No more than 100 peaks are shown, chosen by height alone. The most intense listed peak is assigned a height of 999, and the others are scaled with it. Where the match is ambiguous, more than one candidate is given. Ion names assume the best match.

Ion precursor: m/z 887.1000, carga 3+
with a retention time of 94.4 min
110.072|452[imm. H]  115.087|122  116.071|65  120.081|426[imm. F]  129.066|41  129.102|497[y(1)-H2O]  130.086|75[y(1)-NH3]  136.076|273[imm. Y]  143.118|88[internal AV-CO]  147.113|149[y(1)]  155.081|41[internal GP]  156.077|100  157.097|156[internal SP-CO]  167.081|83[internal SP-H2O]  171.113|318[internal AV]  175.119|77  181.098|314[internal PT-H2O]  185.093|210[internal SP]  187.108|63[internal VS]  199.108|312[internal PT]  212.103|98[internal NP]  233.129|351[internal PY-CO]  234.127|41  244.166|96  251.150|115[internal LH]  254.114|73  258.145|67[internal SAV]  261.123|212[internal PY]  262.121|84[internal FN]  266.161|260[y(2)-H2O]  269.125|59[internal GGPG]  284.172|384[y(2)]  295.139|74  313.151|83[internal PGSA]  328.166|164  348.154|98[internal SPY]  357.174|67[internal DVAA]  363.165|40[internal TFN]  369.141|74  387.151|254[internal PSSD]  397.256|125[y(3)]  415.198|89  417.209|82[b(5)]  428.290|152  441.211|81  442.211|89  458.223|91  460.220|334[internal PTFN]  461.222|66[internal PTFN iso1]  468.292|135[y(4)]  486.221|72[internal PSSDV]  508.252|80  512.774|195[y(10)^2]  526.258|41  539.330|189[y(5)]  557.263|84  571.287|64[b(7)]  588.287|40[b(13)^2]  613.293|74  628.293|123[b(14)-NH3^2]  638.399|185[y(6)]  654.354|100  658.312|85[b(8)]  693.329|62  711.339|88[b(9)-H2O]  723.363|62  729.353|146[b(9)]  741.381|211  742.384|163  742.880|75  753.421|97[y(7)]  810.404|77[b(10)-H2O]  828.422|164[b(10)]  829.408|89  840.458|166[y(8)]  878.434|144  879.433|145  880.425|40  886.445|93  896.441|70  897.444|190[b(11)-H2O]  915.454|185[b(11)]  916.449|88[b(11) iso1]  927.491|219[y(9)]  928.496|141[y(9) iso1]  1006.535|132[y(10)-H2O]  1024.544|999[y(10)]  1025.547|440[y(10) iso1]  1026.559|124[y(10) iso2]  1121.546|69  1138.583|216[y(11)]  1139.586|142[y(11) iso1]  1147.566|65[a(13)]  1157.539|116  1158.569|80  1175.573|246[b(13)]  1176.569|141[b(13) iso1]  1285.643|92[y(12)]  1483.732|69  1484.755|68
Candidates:
1. SSKGGPGSAVSPYPTFNPSSDVAALHK selected as M+1 [85%]
Modified residues: none | Chemical formula: C117H180N32O39 | Theoretical neutral mass: 2657.3085 Da | Explained intensity: 77% | Cleavages seen: 19 of 26 | Protein's organism: Homo sapiens | Precursor neutral mass: 2658.278 Da (M+1 peak)

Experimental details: Organism of origin: Homo sapiens. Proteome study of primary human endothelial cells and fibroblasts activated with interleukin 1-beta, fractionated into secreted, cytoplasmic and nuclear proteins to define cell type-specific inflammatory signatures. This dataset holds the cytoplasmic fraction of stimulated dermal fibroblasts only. Sample conditions: material: primary fibroblasts; treatment: interleukin 1-beta; extract: cytoplasmic fraction; method: Q Exactive, data-dependent, label-free. The protease here was trypsin. The peptide ions were fragmented by HCD.